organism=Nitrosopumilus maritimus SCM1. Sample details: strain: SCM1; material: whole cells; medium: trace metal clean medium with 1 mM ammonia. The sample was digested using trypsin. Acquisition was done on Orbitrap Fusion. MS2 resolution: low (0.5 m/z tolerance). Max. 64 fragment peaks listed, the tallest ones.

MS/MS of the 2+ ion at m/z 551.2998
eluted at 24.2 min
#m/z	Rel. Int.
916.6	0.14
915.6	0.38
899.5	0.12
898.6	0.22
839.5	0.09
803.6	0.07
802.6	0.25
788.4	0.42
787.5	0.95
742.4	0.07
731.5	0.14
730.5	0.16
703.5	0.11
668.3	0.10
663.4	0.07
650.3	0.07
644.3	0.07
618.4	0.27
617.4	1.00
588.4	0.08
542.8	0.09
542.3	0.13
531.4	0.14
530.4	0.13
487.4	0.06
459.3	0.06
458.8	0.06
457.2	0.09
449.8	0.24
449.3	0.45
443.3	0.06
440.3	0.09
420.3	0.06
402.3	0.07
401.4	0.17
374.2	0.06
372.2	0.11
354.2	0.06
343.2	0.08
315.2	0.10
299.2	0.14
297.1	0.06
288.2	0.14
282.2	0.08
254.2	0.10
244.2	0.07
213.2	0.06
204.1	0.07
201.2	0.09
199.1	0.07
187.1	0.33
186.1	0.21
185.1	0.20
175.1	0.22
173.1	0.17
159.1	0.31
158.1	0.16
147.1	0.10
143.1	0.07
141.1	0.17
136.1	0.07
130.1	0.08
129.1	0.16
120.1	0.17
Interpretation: GEQGISELIR
Match confidence: near certain
Alternative assignments: none
Modifications: none
Elemental formula: C46H80N14O17
Bonds covered: 8 of 9
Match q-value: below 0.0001
Source protein: F420-dependent oxidoreductase, putative (Nmar_0667, A9A3D4)
Protein positions: 224-233
Organism: Nitrosopumilus maritimus
Residues the ladder does not order: G1-E2
Assigned peaks: 617.4 y5 | 787.5 y7 | 449.3 y8-18^2 | 788.4 y7 isotope | 915.6 y8 | 187.1 b2 | 159.1 a2 | 618.4 y5 isotope | 175.1 y1 | 898.6 y8-17 | 401.4 y3 | 158.1 y1-17 | 730.5 y6 | 916.6 y8 isotope | 288.2 y2 | 542.3 prec-18^2 | 530.4 y4 | 899.5 y8-17 isotope | 372.2 b4 | 315.2 b3 | 457.2 a5 | 297.1 b3-18 | 354.2 b4-18